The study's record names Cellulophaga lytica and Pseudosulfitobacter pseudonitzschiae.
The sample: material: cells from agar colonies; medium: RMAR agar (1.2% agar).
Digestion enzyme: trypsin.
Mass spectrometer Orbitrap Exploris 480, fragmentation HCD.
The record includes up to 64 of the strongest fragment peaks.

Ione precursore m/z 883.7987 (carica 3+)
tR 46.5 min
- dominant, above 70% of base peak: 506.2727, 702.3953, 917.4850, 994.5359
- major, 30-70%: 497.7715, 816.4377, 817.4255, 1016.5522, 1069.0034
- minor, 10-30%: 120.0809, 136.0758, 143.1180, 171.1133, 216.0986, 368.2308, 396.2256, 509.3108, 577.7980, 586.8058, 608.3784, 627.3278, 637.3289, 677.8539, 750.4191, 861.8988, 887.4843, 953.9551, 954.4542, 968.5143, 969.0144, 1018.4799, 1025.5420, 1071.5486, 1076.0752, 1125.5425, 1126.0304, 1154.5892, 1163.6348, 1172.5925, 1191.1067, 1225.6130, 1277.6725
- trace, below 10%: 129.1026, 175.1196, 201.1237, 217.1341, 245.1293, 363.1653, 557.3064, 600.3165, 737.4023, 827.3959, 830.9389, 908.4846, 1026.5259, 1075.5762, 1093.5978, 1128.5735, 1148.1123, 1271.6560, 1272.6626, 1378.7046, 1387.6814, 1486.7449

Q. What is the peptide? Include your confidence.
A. GPAGILVNGEYTVTNFVTNPVPSFR (firm)

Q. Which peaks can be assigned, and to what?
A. immonium F = 120.08 | immonium Y = 136.08 | int GI-CO = 143.12 | int GI = 171.11 | y1 = 175.12 | int TV = 201.12 | int TN = 216.10 | y4-NH3++ = 245.13 | int TNF = 363.17 | a5 = 368.23 | b5 = 396.23 | y4 = 506.27 | b6 = 509.31 | b7 = 608.38 | y6 = 702.40 | y7 = 816.44 | b10 = 908.48 | y8 = 917.49 | y9 = 1016.55 | b11 = 1071.55 | b12-H2O = 1154.59 | y10 = 1163.63 | b12 = 1172.59 | b13 = 1271.66 | b13 13C = 1272.66 | y11 = 1277.67 | y12 = 1378.70 | b15 = 1486.74

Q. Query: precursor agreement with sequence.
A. Error +5.4 ppm vs. calculated m/z 883.7939.

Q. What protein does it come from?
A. Conserved repeat domain protein (Celly_3091, F0RDG6, Cellulophaga lytica), residues 1992 to 2016.

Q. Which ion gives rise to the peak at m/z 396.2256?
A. At m/z 396.2256: b5, corresponding to the first 5 residues (GPAGI), charge 1+.

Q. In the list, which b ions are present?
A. b5, b6, b7, b10, b11, b12, b13 and b15.